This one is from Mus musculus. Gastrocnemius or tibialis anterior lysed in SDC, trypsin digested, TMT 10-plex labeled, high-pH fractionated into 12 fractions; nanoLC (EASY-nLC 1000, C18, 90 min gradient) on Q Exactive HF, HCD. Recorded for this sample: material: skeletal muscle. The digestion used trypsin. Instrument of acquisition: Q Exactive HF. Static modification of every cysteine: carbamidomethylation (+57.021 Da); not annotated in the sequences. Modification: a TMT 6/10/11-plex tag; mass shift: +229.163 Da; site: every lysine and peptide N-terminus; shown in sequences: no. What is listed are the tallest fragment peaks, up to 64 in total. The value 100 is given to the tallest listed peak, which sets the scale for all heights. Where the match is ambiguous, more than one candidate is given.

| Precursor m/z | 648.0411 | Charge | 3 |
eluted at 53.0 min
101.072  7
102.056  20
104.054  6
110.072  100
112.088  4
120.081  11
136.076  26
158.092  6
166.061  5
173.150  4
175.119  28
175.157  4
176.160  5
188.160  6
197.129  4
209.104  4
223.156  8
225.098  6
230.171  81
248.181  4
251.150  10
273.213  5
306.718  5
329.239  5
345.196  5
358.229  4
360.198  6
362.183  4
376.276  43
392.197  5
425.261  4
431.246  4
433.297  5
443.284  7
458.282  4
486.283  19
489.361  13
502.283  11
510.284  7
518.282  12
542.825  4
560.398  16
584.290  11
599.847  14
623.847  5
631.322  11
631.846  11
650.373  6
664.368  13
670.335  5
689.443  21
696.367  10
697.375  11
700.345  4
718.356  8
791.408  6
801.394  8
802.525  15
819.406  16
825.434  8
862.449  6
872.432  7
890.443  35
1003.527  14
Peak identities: 376.276: y1 +K | 489.361: y2 +L | 560.398: y3 +A | 689.443: y4 +E | 802.525: y5 +L | 431.246: b2 +SN | 502.283: b3 +A | 631.322: b4 +E | 718.356: b5 +S | 819.406: b6 +T | 890.443: b7 +A | 1003.527: b8 +I | 700.345: b5-H2O | 801.394: b6-H2O | 872.432: b7-H2O | 791.408: a6 | 862.449: a7 | 223.156: internal-IH-CO | 251.150: internal-IH | 102.056: immonium E | 110.072: immonium H | 230.171: cleaved tag
Candidates: {"SNAESTAIHLEALK": "secure"}
Modifications: only the fixed ones
Molecular formula: C79[13C]8H146N20[15N]2O27
Theoretical neutral mass: 1941.0937 Da
Precursor mass error: +4.0 ppm
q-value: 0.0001
Measured neutral mass: 1941.101 Da
Likely co-fragmented peptide: KM(+15.99)EGDLNEMEIQLSHANR (4+), giving 175.119: y1 | 360.198: y3 | 584.290: y5 | 697.375: y6 | 825.434: y7